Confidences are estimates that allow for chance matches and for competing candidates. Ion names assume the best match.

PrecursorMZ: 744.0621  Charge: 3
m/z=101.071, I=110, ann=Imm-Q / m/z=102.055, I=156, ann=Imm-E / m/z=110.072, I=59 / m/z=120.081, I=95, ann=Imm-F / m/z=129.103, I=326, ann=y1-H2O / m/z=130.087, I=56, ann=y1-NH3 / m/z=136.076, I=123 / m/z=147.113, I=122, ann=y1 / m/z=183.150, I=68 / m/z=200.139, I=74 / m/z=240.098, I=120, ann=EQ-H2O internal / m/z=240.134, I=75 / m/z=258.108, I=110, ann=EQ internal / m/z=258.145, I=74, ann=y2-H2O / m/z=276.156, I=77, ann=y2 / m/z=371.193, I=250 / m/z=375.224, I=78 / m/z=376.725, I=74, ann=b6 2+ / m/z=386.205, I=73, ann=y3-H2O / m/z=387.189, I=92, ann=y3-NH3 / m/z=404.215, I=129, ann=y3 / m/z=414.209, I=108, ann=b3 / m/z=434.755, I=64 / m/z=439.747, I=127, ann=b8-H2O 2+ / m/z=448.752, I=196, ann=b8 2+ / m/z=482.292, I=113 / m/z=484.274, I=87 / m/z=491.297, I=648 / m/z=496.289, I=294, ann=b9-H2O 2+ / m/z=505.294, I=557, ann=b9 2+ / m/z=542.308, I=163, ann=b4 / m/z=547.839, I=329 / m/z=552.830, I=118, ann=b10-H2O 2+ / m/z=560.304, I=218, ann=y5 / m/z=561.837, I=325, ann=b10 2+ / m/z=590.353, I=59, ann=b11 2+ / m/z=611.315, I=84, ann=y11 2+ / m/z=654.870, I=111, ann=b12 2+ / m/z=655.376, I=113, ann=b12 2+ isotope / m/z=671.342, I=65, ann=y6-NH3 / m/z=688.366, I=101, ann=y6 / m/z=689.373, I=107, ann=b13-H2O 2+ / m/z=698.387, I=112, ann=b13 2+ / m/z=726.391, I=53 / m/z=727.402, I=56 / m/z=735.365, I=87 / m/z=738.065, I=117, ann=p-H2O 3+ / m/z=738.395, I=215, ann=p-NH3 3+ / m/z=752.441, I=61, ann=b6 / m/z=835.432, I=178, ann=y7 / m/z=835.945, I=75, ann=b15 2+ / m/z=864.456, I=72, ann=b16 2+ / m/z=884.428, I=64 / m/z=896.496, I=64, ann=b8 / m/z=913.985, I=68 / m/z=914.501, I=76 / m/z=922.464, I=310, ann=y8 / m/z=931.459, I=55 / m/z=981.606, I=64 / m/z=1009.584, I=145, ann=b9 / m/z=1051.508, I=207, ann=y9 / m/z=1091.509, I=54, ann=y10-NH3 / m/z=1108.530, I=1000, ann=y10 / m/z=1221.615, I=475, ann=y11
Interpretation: REQKPLGSIIGESFQGVQEK (0.99)
Modified residues: none
Formula: C97H160N28O32
Theoretical neutral mass: 2229.1753 Da
Mass error: -4.9 ppm
Share of listed intensity explained: 75%
Bond coverage: 15 of 19
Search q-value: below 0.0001
Precursor neutral mass: 2229.164 Da
Order not fixed by the main ion series: R1-Q3, P5-L6, G7-S8

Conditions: Sample details: material: tempeh; extract: SDS lysate, S-Trap tryptic peptides. enzyme=trypsin. Fragmentation by HCD; spectra measured on Orbitrap Exploris 480.